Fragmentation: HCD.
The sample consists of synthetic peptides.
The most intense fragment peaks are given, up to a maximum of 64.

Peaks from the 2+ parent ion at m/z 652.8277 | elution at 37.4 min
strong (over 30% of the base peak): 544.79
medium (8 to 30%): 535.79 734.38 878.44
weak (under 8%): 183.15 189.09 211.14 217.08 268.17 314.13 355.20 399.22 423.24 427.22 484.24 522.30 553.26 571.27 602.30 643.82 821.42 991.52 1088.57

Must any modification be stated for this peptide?
Nope.

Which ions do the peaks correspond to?
* 423.24 = y3 +FTR
* 522.30 = y4 +V
* 734.38 = y6 +PD
* 821.42 = y7 +S
* 878.44 = y8 +G
* 991.52 = y9 +L
* 1088.57 = y10 +P
* 544.79 = y10(2+)
* 602.30 = y11(2+) +D
* 217.08 = b2 +TD
* 314.13 = b3 +P
* 427.22 = b4 +L
* 484.24 = b5 +G
* 571.27 = b6 +S
* 535.79 = y10-H2O(2+)
* 553.26 = b6-H2O
* 189.09 = a2
* 399.22 = a4
* 643.82 = precursor-H2O(2+)
* 183.15 = internal-PL-CO
* 211.14 = internal-PL
* 268.17 = internal-PLG
* 355.20 = internal-PLGS

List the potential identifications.
TDPLGSPDVFTR, probability 0.99

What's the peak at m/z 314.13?
m/z 314.13 represents b3, namely the first 3 residues (TDP), charge 1+.

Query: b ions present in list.
b2, b3, b4, b5 and b6.